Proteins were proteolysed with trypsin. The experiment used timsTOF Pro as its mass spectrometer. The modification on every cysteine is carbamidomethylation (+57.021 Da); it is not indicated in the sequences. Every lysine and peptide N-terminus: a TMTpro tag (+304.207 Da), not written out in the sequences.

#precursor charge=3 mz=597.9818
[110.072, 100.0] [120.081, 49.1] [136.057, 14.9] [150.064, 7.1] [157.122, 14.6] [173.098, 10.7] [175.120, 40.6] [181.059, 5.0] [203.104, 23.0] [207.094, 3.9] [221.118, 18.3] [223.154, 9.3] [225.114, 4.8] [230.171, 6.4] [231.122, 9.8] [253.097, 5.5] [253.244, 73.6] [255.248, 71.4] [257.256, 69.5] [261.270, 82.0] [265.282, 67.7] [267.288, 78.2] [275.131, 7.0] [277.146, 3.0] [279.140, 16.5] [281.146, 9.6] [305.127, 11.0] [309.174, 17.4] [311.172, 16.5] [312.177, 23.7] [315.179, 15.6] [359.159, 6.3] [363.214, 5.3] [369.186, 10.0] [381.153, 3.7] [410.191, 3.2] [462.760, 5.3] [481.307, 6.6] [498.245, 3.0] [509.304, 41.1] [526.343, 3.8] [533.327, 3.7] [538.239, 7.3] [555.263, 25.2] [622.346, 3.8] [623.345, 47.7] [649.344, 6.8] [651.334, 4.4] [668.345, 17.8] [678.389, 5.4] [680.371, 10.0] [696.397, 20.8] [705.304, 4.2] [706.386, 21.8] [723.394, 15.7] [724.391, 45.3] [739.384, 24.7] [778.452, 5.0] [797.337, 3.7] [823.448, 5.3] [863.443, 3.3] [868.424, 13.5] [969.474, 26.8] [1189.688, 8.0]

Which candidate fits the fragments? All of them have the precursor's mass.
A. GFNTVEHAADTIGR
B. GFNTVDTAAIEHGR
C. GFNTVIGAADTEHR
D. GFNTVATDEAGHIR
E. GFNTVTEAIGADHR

The answer is E. The number of matched b and y ions is 6 for A, 7 for B, 8 for C, 6 for D and 11 for E.

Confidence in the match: confident, 99%
Annotated peaks: 110.07: imm(H), 120.08: imm(F), 623.35: b3, 724.39: b4, 509.30: b2, 175.12: y1, 969.47: y9, 555.26: y5, 739.38: y7, 312.18: y2, 706.39: b4-H2O, 696.40: a4, 668.35: y6, 868.42: y8, 538.24: y5-NH3, 481.31: a2, 381.15: int(GADH), 498.25: y4